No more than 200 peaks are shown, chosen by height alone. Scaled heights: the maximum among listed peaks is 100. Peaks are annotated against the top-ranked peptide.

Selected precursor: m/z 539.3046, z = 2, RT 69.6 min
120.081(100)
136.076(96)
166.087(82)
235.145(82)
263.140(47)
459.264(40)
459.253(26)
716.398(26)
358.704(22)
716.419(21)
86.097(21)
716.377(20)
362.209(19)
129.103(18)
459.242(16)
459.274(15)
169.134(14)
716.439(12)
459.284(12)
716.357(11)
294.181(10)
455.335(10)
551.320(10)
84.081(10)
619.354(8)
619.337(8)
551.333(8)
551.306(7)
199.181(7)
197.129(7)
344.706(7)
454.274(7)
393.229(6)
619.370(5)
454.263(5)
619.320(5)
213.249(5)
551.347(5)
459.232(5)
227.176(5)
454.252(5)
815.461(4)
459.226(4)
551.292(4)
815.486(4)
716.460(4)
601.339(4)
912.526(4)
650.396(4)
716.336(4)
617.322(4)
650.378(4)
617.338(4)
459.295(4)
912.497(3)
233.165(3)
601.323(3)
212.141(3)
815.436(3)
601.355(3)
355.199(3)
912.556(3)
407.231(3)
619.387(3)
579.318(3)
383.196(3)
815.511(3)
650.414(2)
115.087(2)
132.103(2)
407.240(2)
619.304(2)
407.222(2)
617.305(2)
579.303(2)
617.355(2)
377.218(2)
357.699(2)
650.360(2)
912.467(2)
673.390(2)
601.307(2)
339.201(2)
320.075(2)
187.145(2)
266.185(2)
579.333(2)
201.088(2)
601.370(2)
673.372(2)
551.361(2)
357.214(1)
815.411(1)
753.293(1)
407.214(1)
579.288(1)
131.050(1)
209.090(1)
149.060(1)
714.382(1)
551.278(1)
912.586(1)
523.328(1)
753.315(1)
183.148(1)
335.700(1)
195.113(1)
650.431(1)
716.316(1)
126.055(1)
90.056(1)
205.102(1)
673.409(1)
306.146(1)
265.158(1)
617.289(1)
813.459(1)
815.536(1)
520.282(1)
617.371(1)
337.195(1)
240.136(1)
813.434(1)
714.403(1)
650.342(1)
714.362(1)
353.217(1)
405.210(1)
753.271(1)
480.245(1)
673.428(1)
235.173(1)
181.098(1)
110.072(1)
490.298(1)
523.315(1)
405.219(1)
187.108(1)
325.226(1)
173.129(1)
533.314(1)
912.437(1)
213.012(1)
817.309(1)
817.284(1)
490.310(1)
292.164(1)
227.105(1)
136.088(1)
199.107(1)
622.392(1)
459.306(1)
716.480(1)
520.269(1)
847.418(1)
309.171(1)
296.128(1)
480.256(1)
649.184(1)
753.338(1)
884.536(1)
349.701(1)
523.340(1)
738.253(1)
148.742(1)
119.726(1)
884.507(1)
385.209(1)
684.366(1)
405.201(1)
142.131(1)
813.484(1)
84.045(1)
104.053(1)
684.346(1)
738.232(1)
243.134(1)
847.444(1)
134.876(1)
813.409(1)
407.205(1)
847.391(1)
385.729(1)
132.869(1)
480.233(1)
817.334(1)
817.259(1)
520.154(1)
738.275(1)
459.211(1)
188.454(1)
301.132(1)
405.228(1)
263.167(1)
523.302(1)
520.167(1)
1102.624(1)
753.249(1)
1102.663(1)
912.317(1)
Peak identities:
166.087: y1
265.158: y2
459.264: y4
815.461: y7
263.140: b2
362.209: b3
490.310: b4
619.337: b5
716.398: b6
358.704: b6^2+
813.459: b7
407.231: b7^2+
912.526: b8
601.339: b5-H2O
349.701: b6-H2O^2+
235.145: a2
169.134: PV-CO internal
195.113: PP internal
197.129: PV internal
199.107: EP-CO internal
227.105: EP internal
294.181: PPV internal
355.199: KEP internal
357.214: VKE internal
520.282: YVKE internal
84.045: immonium E-H2O
84.081: immonium K-NH3
120.081: immonium F
136.076: immonium Y
Assignment: VYVKEPPVF (0.99)
Mods: none
Calculated monoisotopic mass: 1076.5906 Da
Precursor mass error: +3.7 ppm
Backbone bonds with an ion: 7 of 8
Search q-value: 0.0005
Order not shown by the fragments: V1-Y2

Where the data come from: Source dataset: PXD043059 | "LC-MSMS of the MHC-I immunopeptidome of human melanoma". Species: Homo sapiens. Sample details: extract: MHC class I immunoprecipitated peptides. Prep note: protease digestion skipped. MS/MS acquired on orbitrap.